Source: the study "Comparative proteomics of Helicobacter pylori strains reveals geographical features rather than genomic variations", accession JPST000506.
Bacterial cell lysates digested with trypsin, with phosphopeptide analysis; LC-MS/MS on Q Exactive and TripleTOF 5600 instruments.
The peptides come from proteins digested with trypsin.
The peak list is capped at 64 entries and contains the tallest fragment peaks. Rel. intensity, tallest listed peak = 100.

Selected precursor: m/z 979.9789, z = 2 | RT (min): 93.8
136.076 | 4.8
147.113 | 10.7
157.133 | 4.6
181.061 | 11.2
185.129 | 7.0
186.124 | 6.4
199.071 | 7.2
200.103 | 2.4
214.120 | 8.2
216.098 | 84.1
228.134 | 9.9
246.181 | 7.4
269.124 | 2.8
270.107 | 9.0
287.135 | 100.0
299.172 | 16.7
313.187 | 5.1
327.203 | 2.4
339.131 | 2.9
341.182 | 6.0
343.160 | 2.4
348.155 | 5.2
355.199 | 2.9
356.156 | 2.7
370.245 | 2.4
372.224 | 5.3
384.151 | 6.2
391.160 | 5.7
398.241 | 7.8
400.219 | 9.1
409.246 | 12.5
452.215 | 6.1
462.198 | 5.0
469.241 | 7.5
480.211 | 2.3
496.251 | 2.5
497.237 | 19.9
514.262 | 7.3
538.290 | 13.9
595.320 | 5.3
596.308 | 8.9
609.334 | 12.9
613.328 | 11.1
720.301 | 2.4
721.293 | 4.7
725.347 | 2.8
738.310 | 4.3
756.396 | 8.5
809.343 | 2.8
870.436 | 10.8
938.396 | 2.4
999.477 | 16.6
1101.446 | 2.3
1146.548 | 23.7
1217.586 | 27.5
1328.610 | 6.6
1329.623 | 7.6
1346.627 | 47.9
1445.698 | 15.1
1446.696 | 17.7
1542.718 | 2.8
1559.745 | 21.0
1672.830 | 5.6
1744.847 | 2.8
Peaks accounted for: y1 at 147.113 | y2 at 246.181 | y3 at 409.246 | y4 at 538.290 | y6 at 756.396 | y7 at 870.436 | y8 at 999.477 | y9 at 1146.548 | y10 at 1217.586 | y11 at 1346.627 | y12 at 1445.698 | y13 at 1559.745 | y14 at 1672.830 | b2 at 216.098 | b3 at 287.135 | b4 at 400.219 | b5 at 514.262 | b6 at 613.328 | y11-H2O at 1328.610 | y13-NH3 at 1542.718 | b2-NH3 at 199.071 | b3-H2O at 269.124 | b3-NH3 at 270.107 | b5-H2O at 496.251 | b5-NH3 at 497.237 | b6-H2O at 595.320 | b6-NH3 at 596.308 | b7-NH3 at 725.347 | a4 at 372.224 | internal-AL-CO at 157.133 | internal-AL at 185.129 | internal-NV-CO at 186.124 | internal-QA at 200.103 | internal-NV at 214.120 | internal-LN at 228.134 | internal-ALN at 299.172 | internal-QAL at 313.187 | internal-LNV at 327.203 | internal-NVE at 343.160 | internal-EAF at 348.155 | internal-FEN at 391.160 | internal-ALNV at 398.241 | internal-AFEN at 462.198 | imm. Y at 136.076 | y11-H2O M+1 at 1329.623 | y12 M+1 at 1446.696
Call: SQALNVEAFENFAEYVK
Confidence: 0.99
Molecular formula: C89H131N21O29; Calculated monoisotopic mass: 1957.9422 Da; Precursor error: +0.6 ppm; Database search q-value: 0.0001; Source protein: Aminopeptidase HP_1037 (HP_1037, O25681); Order not shown by the fragments: S1-Q2, F12-A13